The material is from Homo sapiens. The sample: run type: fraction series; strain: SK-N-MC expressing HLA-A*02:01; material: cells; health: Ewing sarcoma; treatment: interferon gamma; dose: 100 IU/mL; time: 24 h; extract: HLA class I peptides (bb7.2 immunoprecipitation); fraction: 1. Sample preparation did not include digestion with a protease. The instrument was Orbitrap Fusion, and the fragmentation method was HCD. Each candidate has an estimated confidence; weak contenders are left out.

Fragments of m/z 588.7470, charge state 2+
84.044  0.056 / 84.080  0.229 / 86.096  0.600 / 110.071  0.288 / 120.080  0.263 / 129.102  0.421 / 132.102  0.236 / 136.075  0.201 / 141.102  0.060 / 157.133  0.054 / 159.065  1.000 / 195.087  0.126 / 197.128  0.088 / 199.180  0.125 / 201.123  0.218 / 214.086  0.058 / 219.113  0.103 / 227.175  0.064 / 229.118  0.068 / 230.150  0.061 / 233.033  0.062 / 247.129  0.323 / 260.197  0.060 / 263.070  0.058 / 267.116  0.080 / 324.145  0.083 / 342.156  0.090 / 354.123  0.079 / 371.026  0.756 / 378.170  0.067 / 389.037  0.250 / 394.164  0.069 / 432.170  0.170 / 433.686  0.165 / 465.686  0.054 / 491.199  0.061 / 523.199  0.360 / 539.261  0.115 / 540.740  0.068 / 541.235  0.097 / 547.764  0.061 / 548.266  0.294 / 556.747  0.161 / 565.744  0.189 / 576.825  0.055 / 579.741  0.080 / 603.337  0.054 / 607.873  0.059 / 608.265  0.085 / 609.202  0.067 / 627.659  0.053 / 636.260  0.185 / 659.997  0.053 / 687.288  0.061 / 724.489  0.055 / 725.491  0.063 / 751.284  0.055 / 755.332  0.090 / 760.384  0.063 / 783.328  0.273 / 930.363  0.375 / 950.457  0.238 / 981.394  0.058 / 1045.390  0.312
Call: YMHGFFM(ox)DI [99%]
Mods: oxidation on M7
Calculated monoisotopic mass: 1175.4780 Da
Precursor error: +1.2 ppm
Explained intensity: 43%
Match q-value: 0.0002
Order not shown by the fragments: Y1-H3, G4-F5
Peaks accounted for:
imm. L/I: 86.096
imm. H: 110.071
imm. F: 120.080
y1: 132.102
imm. Y: 136.075
y2-H2O: 229.118
y2: 247.129
a2: 267.116
int. HGF: 342.156
y3: 394.164
b3: 432.170
b7++: 465.686
b8++: 523.199
y4: 541.235
parent-CH4SO++: 556.747
parent-H2O++: 579.741
a5: 608.265
b5: 636.260
a6: 755.332
b6: 783.328
b7: 930.363
b8-CH4SO: 981.394
b8: 1045.390